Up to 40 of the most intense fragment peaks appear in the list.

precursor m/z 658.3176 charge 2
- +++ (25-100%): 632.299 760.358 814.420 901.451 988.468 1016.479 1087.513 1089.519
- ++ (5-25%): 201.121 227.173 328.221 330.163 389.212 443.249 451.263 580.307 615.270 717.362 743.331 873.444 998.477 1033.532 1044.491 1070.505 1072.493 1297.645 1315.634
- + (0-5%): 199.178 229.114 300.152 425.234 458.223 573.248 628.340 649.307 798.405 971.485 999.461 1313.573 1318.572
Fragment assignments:
y6 814.420
y8 1016.479
y9 1087.513
y7 901.451
y4 580.307
y5 717.362
y8-H2O 998.477
y3 451.263
a2 201.121
y8-NH3 999.461
b3 300.152
b2 229.114
precursor-H2O²⁺ 649.307
Candidate: DIAN(+0.98)SPHELYR (confidence 0.99)
Modified residues: deamidation on N4
Chemical formula: C57H86N16O20
Calculated monoisotopic mass: 1314.6204 Da
Intensity explained: 45%
Bonds covered: 7 of 10
Protein: Collagen alpha-2(VI) chain (Col6a2, Q02788)
Position in protein: 218-228
Organism: Mus musculus
Measured neutral mass: 1314.621 Da

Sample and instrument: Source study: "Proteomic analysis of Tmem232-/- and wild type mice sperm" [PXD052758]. Organism(s): Mus musculus. Conditions of this sample: material: sperm from caudal epididymis; time: 8 weeks old; multiplexed genotypes: Tmem232 knockout and wild type. Cleaved with trypsin. The instrument used was timsTOF Pro. The software merged each recognised isotope cluster into one peak at charge 1.